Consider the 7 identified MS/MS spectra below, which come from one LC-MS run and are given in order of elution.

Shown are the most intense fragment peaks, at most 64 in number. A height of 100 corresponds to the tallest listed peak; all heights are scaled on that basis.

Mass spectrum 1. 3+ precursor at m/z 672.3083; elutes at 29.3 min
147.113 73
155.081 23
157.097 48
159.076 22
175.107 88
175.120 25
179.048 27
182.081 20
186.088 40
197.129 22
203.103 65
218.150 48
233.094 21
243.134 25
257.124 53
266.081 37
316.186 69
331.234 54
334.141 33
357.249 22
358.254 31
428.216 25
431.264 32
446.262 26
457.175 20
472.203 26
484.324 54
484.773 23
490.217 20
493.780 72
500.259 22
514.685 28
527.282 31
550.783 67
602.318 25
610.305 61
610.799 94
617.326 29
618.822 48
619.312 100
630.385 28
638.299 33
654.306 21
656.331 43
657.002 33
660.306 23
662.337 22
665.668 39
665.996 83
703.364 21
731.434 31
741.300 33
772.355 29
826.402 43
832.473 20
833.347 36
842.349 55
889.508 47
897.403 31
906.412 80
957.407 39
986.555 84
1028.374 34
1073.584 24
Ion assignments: 147.113 [y1 +K] | 218.150 [y2 +A] | 331.234 [y3 +I] | 446.262 [y4 +D] | 630.385 [y6 +AL] | 731.434 [y7 +T] | 832.473 [y8 +T] | 889.508 [y9 +G] | 986.555 [y10 +P] | 493.780 [y10^2] | 1073.584 [y11 +S] | 826.402 [y16^2] | 906.412 [y17^2 +C(cam)] | 203.103 [b2 +TT] | 1028.374 [b9] | 514.685 [b9^2] | 842.349 [b16^2] | 484.773 [y10-18^2] | 897.403 [y17-18^2] | 833.347 [b16-18^2] | 175.107 [a2] | 428.216 [internal PGTTA]
Candidate peptides: {"TTC(cam)SC(cam)HGHSPGTTALDIAK with an M+1 precursor": "99%"}

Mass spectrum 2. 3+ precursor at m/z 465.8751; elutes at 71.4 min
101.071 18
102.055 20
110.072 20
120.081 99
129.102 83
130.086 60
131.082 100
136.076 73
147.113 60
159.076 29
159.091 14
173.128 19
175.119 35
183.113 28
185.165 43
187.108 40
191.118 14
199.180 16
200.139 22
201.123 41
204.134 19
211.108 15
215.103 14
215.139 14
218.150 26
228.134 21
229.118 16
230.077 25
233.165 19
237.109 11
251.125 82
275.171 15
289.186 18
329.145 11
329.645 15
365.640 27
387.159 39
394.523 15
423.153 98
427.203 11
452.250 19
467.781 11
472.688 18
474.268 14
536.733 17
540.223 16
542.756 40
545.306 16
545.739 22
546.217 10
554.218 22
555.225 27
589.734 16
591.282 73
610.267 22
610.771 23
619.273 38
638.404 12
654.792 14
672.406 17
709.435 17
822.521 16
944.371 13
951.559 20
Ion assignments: 147.113 [y1 +K] | 218.150 [y2 +A] | 289.186 [y3 +A] | 452.250 [y4 +Y] | 545.739 [y10^2] | 619.273 [y11^2 +F] | 654.792 [y12^2 +A] | 159.076 [b2 +SA] | 944.371 [b9] | 129.102 [y1-18] | 130.086 [y1-17] | 200.139 [y2-18] | 201.123 [y2-17] | 536.733 [y10-18^2] | 610.267 [y11-18^2] | 131.082 [a2] | 120.081 [imm F] | 136.076 [imm Y] | 610.771 [y11-18^2+i]
Candidate peptides: {"SAFASLDDVYAAK + a calcium ion in place of two protons (+37.947 Da) (site open)": "90%"}

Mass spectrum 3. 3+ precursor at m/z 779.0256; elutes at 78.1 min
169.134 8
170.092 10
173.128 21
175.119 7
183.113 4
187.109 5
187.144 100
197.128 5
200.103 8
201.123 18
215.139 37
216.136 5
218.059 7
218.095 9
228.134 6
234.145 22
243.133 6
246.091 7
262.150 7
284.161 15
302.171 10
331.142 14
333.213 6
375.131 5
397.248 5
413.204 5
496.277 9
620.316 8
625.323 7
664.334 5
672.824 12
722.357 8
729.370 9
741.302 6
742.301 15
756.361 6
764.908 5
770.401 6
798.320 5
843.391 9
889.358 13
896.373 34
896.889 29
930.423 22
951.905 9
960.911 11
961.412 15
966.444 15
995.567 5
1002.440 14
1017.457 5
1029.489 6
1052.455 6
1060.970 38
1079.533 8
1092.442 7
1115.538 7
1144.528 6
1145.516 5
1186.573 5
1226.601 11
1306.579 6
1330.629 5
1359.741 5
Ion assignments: 234.145 [y2 +SK] | 333.213 [y3 +V] | 496.277 [y4 +Y] | 625.323 [y5 +E] | 756.361 [y6 +M] | 843.391 [y7 +S] | 930.423 [y8 +S] | 1029.489 [y9 +V] | 1144.528 [y10 +D] | 960.911 [y17^2] | 1017.457 [y18^2 +I] | 1060.970 [y19^2 +S] | 215.139 [b2 +TL] | 302.171 [b3 +S] | 1306.579 [b12] | 216.136 [y2-18] | 951.905 [y17-18^2] | 1052.455 [y19-17^2] | 197.128 [b2-18] | 284.161 [b3-18] | 397.248 [b4-18] | 187.144 [a2] | 173.128 [internal LS-28] | 183.113 [internal LS-18] | 187.109 [internal VS] | 201.123 [internal LS] | 243.133 [internal IE] | 961.412 [y17^2+i]
Candidate peptides: {"TLSIEPVGENEDVSSMEYVSK with a sodium ion in place of a proton (+21.982 Da); the site is not settled": "90%"}

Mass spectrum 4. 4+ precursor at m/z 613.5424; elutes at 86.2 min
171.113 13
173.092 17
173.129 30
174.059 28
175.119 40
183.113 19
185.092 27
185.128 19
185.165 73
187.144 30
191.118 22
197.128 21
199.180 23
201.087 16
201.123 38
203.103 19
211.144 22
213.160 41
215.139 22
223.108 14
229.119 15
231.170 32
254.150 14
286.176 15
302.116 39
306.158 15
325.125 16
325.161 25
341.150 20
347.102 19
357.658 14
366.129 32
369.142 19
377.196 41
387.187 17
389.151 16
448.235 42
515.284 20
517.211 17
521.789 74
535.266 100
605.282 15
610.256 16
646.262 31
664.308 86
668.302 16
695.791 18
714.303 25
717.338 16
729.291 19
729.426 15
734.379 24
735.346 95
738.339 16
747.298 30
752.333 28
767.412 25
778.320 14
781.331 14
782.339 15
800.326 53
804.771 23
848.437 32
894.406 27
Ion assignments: 175.119 [y1 +R] | 306.158 [y2 +M] | 377.196 [y3 +A] | 448.235 [y4 +A] | 535.266 [y5 +S] | 664.308 [y6 +E] | 735.346 [y7 +A] | 848.437 [y8 +I] | 366.129 [b3 +YSD] | 610.256 [b5 +ML] | 695.791 [b13^2] | 752.333 [b14^2 +L] | 717.338 [y7-18] | 521.789 [y10-18^2] | 778.320 [b7-17] | 223.108 [a2]
Candidate peptides: {"YSDMLNAANSHADLVIAESAAMR with an M+1 precursor": "99%"}

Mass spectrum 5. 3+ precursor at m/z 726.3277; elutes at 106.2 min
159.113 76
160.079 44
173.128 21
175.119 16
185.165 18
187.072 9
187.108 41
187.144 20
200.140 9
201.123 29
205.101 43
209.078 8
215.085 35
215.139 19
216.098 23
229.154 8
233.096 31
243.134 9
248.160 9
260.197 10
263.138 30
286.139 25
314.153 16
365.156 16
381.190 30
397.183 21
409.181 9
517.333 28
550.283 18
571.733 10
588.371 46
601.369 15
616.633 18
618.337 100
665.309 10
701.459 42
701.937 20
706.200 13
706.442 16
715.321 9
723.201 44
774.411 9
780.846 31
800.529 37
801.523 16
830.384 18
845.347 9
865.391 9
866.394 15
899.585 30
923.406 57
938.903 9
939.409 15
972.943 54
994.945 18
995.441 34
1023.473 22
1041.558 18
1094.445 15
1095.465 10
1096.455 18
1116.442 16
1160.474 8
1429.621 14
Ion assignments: 550.283 [y5] | 665.309 [y6 +D] | 397.183 [y7^2 +Q] | 1116.442 [y10 +D(na)DA] | 1429.621 [y13 +SLI] | 715.321 [y13^2] | 780.846 [y14^2 +M] | 830.384 [y15^2 +V] | 923.406 [y17^2 +DA] | 972.943 [y18^2 +V] | 1023.473 [y19^2 +T] | 233.096 [b2 +MT] | 215.085 [b2-18] | 314.153 [b3-18] | 205.101 [a2] | 286.139 [internal VDA]
Candidate peptides: {"MTVDAVMSLIDDAQDQTSSK plus a sodium ion in place of a proton (+21.982 Da), site not determined": "90%"}

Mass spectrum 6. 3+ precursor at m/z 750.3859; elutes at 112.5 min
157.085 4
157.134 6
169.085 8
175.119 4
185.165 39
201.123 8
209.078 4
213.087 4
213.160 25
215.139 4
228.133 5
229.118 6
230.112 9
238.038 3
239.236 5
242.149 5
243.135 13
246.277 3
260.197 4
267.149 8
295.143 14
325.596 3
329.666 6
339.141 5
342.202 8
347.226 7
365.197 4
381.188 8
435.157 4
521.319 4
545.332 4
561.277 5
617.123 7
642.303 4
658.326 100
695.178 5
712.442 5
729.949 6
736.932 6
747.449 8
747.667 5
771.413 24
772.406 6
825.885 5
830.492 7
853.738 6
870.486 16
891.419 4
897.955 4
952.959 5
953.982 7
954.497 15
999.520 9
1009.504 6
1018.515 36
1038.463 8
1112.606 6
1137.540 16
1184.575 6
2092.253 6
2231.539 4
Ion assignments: 175.119 [y1 +R] | 561.277 [y5] | 658.326 [y6 +P] | 329.666 [y6^2] | 771.413 [y7 +L] | 870.486 [y8 +V] | 999.520 [y9 +E] | 1112.606 [y10 +L] | 295.143 [b2 +FF] | 1038.463 [b9] | 1137.540 [b10 +V] | 891.419 [b8-18] | 267.149 [a2] | 342.202 [internal EVL]
Candidate peptides: {"FFLADDTVEVLEVLPQNSGR": "90%"}

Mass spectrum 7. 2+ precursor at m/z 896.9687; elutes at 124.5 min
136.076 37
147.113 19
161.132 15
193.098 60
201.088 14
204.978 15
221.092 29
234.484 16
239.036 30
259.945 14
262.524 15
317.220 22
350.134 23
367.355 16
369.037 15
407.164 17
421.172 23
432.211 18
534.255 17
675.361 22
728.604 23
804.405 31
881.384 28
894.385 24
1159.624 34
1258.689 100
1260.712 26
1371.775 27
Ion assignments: 147.113 [y1 +K] | 317.220 [y3 +GI] | 675.361 [y6 +QET] | 804.405 [y7 +E] | 1159.624 [y10 +ELL] | 1258.689 [y11 +V] | 1371.775 [y12 +I] | 221.092 [b2 +GY] | 350.134 [b3 +E] | 421.172 [b4 +A] | 534.255 [b5 +I] | 193.098 [a2] | 201.088 [internal EA] | 136.076 [imm Y]
Candidate peptides: {"GYEAIVELLEQETGIK with an M+1 precursor": "90%"}

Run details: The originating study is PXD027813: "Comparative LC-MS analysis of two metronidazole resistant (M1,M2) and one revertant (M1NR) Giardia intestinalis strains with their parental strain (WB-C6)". Sampled organism(s): Giardia lamblia ATCC 50803. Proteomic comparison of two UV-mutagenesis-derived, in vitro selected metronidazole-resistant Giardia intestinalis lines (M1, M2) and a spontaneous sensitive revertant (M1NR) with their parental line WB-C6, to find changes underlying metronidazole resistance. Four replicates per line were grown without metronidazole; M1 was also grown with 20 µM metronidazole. Trophozoites grown to 80% confluence in TYI-S-33, PBS-washed pellets lysed in octyl glucopyranoside/6 M urea, reduced, alkylated, on-filter trypsin digest; label-free 150 min C18 reversed-phase gradient on Q Exactive Plus Orbitrap. Recorded for this sample: material: trophozoite cells; medium: TYI-S-33; strain: WB-C6; genotype: parental, metronidazole sensitive. The peptides come from proteins digested with trypsin. Instrument = Q Exactive Plus; fragmentation = HCD.